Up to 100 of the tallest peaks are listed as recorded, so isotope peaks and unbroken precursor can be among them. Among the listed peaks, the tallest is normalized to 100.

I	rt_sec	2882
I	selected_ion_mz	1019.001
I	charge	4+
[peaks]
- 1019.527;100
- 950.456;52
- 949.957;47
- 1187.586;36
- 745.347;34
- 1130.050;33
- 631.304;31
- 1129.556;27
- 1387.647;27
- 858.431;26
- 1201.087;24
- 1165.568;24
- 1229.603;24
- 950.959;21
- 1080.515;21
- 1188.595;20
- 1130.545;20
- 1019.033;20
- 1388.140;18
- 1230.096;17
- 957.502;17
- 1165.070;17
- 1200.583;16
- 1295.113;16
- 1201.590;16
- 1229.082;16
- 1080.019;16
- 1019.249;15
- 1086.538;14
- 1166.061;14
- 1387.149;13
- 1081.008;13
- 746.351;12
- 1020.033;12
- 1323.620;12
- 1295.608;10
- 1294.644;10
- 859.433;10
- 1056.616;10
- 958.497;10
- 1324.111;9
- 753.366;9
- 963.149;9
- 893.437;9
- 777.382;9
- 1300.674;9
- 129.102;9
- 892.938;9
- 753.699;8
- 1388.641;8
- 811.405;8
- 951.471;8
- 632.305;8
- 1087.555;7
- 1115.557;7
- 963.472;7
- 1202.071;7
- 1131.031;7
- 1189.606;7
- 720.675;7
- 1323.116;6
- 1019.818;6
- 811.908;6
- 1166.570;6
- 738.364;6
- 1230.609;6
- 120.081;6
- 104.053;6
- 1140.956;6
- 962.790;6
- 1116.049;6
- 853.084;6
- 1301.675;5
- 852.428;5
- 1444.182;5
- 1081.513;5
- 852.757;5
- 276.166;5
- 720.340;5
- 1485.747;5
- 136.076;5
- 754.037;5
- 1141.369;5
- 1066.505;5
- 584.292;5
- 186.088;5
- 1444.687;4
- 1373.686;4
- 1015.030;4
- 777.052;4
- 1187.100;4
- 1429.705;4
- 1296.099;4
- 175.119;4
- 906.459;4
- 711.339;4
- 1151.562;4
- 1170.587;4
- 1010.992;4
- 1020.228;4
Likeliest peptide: RQGELLEEYREAFYNPYVAAGMGQITEVINPEETR
Assignment confidence: firm
Matched intensity: 67%
Cleavages seen: 19 of 34
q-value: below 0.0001
Species: Akkermansia muciniphila
Precursor neutral mass: 4071.975 Da
Annotated peaks: y1 at 175.119; y2 at 276.166; y5 at 631.304; y6 at 745.347; y7 at 858.431; y8 at 957.502; y9 at 1086.538; y10 at 1187.586; y11 at 1300.674; y13 at 1485.747; b13++ at 811.405; b14++ at 892.938; b15++ at 949.957; b17++ at 1080.019; b17+++ at 720.340; b18++ at 1129.556; b18+++ at 753.366; b19++ at 1165.070; b19+++ at 777.052; b20++ at 1200.583; b21++ at 1229.082; b23++ at 1323.116; b24++ at 1387.149; b25+++ at 962.790; int QG at 186.088; Imm-M at 104.053; Imm-F at 120.081; Imm-Y at 136.076; y5 iso1 at 632.305; b17+++ iso1 at 720.675; y6 iso1 at 746.351; b18+++ iso1 at 753.699; b18+++ iso2 at 754.037; b19+++ iso1 at 777.382; b13++ iso1 at 811.908; y7 iso1 at 859.433; b14++ iso1 at 893.437; b15++ iso1 at 950.456; b15++ iso2 at 950.959; y8 iso1 at 958.497; b17++ iso1 at 1080.515; b17++ iso2 at 1081.008; b17++ iso3 at 1081.513; b18++ iso1 at 1130.050; b18++ iso2 at 1130.545; b19++ iso1 at 1165.568; b19++ iso2 at 1166.061; b19++ iso3 at 1166.570; y10 iso1 at 1188.595; y10 iso2 at 1189.606; b20++ iso1 at 1201.087; b20++ iso2 at 1201.590; y11 iso1 at 1301.675; b23++ iso1 at 1323.620; b23++ iso2 at 1324.111; b24++ iso1 at 1387.647; b24++ iso2 at 1388.140; b24++ iso3 at 1388.641

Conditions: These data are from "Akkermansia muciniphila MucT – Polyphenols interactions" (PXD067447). Sample source (organism): Akkermansia muciniphila ATCC BAA-835. Recorded for this sample: strain: MucT (ATCC BAA-835); material: cells; medium: basal medium; treatment: vehicle control; time: 21 h. The digesting enzyme was trypsin. Run on Orbitrap Exploris 480, fragmented with HCD.